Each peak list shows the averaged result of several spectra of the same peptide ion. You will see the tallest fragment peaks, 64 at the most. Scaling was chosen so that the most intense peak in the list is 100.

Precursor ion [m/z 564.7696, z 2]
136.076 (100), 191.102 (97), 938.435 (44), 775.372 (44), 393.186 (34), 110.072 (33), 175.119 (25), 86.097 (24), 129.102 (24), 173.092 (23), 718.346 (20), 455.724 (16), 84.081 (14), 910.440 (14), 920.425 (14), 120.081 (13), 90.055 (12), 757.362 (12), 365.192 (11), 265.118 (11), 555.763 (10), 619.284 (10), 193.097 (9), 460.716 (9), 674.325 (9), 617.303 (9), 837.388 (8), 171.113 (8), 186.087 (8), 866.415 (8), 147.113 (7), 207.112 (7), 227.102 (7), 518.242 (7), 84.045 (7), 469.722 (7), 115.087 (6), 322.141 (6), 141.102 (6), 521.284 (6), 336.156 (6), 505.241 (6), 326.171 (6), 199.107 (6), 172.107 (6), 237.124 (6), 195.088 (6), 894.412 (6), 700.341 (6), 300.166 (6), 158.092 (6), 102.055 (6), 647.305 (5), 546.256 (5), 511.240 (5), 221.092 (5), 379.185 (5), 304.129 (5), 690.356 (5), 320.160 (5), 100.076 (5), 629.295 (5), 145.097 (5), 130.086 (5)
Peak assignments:
m/z 90.055: y1
m/z 191.102: y2
m/z 199.107: b2
m/z 393.186: b4
m/z 619.284: b6
m/z 718.346: b7
m/z 775.372: b8
m/z 938.435: b9
m/z 469.722: b9++
m/z 173.092: y2-H2O
m/z 336.156: y3-H2O
m/z 505.241: y10-H2O++
m/z 700.341: b7-H2O
m/z 757.362: b8-H2O
m/z 379.185: b8-H2O++
m/z 920.425: b9-H2O
m/z 460.716: b9-H2O++
m/z 511.240: b10-H2O++
m/z 171.113: a2
m/z 365.192: a4
m/z 690.356: a7
m/z 910.440: a9
m/z 555.763: prec-H2O++
m/z 193.097: internal-GY-CO
m/z 195.088: internal-GH
m/z 221.092: internal-GY
m/z 227.102: internal-PE
m/z 237.124: internal-YT-CO
m/z 265.118: internal-YT
m/z 304.129: internal-GYT-H2O
m/z 320.160: internal-VGY
m/z 322.141: internal-GYT
m/z 326.171: internal-PEV
m/z 518.242: internal-PGHPE
m/z 546.256: internal-PEVGY
m/z 617.303: internal-PGHPEV
m/z 647.305: internal-PEVGYT
m/z 84.045: imm(E-H2O)
m/z 102.055: imm(E)
m/z 110.072: imm(H)
m/z 136.076: imm(Y)
Best hit: TPGHPEVGYTA [99%]
Formula: C50H73N13O17
Calculated mass: 1127.5247 Da
Intensity explained: 74%
Backbone bonds with an ion: 7 of 10
Protein: Transketolase 1 (tktA, P27302)
Position in protein: 97-107

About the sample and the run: Source organism: Escherichia coli. Frag. method: HCD.